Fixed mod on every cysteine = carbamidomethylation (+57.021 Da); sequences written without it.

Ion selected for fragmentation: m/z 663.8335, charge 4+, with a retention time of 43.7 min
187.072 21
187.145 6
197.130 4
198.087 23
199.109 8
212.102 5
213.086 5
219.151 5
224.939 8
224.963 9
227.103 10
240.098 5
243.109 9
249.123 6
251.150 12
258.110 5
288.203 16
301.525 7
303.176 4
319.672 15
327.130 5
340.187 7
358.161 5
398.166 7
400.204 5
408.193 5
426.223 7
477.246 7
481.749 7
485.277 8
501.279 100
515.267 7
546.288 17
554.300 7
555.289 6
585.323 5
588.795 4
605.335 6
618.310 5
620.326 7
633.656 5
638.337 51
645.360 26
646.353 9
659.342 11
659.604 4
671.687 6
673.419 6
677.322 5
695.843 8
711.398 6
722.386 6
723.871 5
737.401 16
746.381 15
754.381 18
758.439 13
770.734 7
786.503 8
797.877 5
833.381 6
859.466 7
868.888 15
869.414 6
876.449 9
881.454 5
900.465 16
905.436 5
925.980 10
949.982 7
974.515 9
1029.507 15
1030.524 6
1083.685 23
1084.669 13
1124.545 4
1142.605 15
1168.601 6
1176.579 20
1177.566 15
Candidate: GTGEAPELHKEDLVFEYVHPTQR
Match confidence: very likely, 90%
Theoretical neutral mass: 2651.2980 Da | Error: +2.6 ppm | Intensity explained: 39% | Bonds covered: 8 of 22 | Precursor neutral mass: 2651.305 Da | Residues the ladder does not order: G1-A5, P6-V14, P20-T21, Q22-R23
Annotation:
| m/z | ion |
|---|---|
| 303.176 | y2 |
| 501.279 | y4 |
| 638.337 | y5 |
| 319.672 | y5++ |
| 737.401 | y6 |
| 900.465 | y7 |
| 1029.507 | y8 |
| 515.267 | y8++ |
| 1176.579 | y9 |
| 588.795 | y9++ |
| 746.381 | y18+++ |
| 620.326 | y5-H2O |
| 198.087 | b3-H2O |
| 327.130 | b4-H2O |
| 398.166 | b5-H2O |
| 240.098 | internal GEA-H2O |
| 258.110 | internal GEA |
| 340.187 | internal PEL |
| 358.161 | internal EDL |
| 477.246 | internal PELH |

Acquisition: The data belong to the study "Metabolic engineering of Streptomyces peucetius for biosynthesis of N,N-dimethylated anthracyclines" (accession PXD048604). Sample source (organism): Streptomyces peucetius subsp. caesius. Protein digestion was performed with trypsin. MS instrument: Q Exactive HF | fragmentation: HCD.